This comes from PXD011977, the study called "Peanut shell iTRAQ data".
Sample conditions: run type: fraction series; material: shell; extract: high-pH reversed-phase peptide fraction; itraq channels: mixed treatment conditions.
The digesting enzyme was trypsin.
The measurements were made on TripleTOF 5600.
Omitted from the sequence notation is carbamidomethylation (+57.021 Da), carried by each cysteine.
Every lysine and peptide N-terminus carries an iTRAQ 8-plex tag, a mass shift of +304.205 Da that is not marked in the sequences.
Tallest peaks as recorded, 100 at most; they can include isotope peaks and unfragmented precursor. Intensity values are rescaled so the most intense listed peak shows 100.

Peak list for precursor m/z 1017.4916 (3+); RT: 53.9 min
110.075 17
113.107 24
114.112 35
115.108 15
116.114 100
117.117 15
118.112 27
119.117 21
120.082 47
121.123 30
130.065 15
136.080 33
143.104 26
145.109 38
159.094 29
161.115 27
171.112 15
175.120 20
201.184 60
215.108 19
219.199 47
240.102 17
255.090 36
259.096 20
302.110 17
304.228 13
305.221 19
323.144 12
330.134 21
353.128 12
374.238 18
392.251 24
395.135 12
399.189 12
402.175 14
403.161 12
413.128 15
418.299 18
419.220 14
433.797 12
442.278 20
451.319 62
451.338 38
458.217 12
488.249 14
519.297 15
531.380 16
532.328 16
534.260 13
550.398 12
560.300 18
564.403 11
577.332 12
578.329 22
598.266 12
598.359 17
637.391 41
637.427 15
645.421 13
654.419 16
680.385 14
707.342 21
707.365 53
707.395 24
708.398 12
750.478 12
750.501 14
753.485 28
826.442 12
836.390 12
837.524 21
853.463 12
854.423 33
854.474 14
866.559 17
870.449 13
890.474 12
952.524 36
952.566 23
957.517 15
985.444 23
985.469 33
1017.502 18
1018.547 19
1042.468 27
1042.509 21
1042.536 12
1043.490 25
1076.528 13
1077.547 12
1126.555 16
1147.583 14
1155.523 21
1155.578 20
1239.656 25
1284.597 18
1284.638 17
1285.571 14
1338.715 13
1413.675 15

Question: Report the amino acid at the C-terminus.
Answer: K, that is, lysine.

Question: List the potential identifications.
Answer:
1. SWEFMGLEQNGEVTWN[+0.9840]SIWK: 99%

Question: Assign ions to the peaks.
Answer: tag reporter = 113.107; tag reporter = 114.112; tag reporter = 115.108; tag reporter = 116.114; tag reporter = 117.117; tag reporter = 118.112; tag reporter = 119.117; tag reporter = 121.123; immonium W = 159.094; b1 = 392.251; int(TWN[+0.9840]) = 403.161; y1 = 451.319; b2 = 578.329; y2 = 637.391; b3 = 707.365; y3 = 750.478; a4 = 826.442; y4 = 837.524; b4 = 854.423; y5 = 952.524; b5 = 985.469; prec^3 = 1017.502; b6 = 1042.509; b7 = 1155.578; y7 = 1239.656; b8 = 1284.638; y8 = 1338.715

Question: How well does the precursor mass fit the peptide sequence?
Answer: Calculated m/z: 1017.5108; error: -18.9 ppm.

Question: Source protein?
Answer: Subtilisin-like protease SBT5.3 (Ahy_A04g021562, A0A445DKS8), residues 114 to 133.